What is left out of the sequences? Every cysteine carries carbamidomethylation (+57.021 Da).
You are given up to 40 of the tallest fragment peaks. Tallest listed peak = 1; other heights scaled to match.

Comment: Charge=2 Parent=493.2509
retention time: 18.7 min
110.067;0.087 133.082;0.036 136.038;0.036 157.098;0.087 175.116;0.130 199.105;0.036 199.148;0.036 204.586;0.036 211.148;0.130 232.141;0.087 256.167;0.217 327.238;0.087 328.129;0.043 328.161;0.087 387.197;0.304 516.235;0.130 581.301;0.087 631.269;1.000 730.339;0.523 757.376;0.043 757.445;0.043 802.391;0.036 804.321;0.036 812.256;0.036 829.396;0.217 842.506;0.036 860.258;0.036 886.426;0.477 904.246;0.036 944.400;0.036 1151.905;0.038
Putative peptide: VGVVDEPDR
Confidence: 99%
Formula: C41H68N12O16; Theoretical neutral mass: 984.4876 Da; Precursor mass error: -0.4 ppm; Backbone bonds with an ion: 7 of 8; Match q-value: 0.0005; Protein: Bifunctional monothiol glutaredoxin-S16, chloroplastic (LOC101502902, A0A1S2YLW0); Protein's organism: Cicer arietinum; Neutral mass: 984.487 Da; Residues whose order the peaks leave open: P7-D8
Explained peaks:
- 157.098: b2
- 175.116: y1
- 256.167: b3
- 387.197: y3
- 516.235: y4
- 581.301: b6-H2O
- 631.269: y5
- 730.339: y6
- 829.396: y7
- 886.426: y8

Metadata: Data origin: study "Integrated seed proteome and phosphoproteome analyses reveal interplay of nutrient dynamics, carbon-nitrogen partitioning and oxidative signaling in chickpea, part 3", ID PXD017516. Organism: Cicer arietinum. Protein cleavage by trypsin. The instrument in this experiment was TripleTOF 6600.